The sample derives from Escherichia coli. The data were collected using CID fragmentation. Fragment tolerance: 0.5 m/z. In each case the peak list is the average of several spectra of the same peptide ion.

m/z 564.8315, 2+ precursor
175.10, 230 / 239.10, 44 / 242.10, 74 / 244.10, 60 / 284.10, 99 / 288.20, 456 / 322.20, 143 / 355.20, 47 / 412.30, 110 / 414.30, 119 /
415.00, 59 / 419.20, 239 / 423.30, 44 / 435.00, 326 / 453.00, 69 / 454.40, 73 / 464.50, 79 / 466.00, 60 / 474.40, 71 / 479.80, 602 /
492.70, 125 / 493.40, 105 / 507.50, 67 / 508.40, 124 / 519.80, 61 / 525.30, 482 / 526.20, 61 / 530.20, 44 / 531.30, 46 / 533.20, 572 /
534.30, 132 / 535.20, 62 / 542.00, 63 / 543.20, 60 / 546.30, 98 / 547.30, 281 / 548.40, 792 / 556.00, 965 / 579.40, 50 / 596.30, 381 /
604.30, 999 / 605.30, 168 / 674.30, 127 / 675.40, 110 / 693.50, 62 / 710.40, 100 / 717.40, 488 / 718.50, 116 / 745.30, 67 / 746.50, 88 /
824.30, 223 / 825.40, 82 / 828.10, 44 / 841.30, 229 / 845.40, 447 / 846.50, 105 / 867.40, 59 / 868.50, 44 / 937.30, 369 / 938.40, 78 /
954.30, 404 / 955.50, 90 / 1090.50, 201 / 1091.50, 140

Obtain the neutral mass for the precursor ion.
1127.648 Da, where the mass equals 2 times (m/z − 1.00728).

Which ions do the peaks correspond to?
604.30 y5, 556.00 precursor-H2O²⁺, 479.80 y8²⁺, 533.20 y4, 717.40 y6, 525.30 b5, 288.20 y2, 845.40 y7, 596.30 b6, 419.20 y3, 175.10 y1, 841.30 b8, 824.30 b8-NH3, 605.30 y5+i, 534.30 y4+i, 718.50 y6+i, 412.30 b4, 846.50 y7+i, 710.40 b7, 284.10 b3, 825.40 b8-NH3+i, 693.50 b7-NH3, 526.20 b5+i, 579.40 b6-NH3, 423.30 y7²⁺

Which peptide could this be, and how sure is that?
* GLIQLANMLR (high, 99%)

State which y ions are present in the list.
y1, y2, y3, y4, y5, y6, y7 and y8.

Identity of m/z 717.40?
The signal at m/z 717.40 corresponds to y6, namely the last 6 residues (LANMLR), charge 1+.

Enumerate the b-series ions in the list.
b3, b4, b5, b6, b7 and b8.

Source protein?
RNA 2',3'-cyclic phosphodiesterase (thpR, P37025), residues 98 to 107.